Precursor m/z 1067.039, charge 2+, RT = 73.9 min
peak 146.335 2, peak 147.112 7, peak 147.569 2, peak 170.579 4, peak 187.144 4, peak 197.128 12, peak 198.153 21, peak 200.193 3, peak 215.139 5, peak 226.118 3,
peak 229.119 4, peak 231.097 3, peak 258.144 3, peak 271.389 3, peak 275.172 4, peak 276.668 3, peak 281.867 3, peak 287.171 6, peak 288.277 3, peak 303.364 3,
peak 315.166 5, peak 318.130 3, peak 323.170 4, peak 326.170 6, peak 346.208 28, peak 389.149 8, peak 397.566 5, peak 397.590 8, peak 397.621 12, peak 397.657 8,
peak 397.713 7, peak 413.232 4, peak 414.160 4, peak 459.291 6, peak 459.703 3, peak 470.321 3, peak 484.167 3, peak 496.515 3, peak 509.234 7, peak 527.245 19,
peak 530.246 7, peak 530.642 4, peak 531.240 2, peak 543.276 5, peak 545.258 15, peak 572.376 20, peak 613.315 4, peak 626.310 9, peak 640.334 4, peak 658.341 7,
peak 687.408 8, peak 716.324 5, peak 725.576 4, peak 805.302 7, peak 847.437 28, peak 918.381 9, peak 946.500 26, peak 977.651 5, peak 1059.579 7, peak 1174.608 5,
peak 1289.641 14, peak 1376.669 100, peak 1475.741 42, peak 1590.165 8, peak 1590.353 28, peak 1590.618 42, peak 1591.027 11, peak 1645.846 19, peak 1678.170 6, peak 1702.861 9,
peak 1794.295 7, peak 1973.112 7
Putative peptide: ITESGGLVSDDIVC[Carbamidomethyl]DLIAQK
Confidence: 0.99
Modifications: carbamidomethylation on C14; Chemical formula: C90H153N23O34S; Calculated monoisotopic mass: 2132.0671 Da; Bonds covered: 17 of 19; Measured neutral mass: 2132.063 Da; Stretches of unproven order: I1-T2, E3-S4
What each peak is:
1376.669 y12
1475.741 y13
847.437 y7
346.208 y3
946.500 y8
572.376 y5
527.245 b6-H2O
1645.846 y15
545.258 b6
1289.641 y11
197.128 b2-H2O
1702.861 y16
687.408 y6
389.149 C[Carbamidomethyl]DL internal
1059.579 y9
147.112 y1
658.341 b7
459.291 y4
326.170 b3-H2O
1174.608 y10
315.166 SGGL internal
215.139 b2
187.144 a2
275.172 y2
640.334 b7-H2O
229.119 DI internal
231.097 TE internal
258.144 y2-NH3
318.130 TES internal

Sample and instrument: Biological source: Schistosoma mansoni. Recorded for this sample: material: esophageal fragment of adult worm; time: adult, 45 days after mouse infection. The sample was digested using trypsin. Run on Q Exactive HF.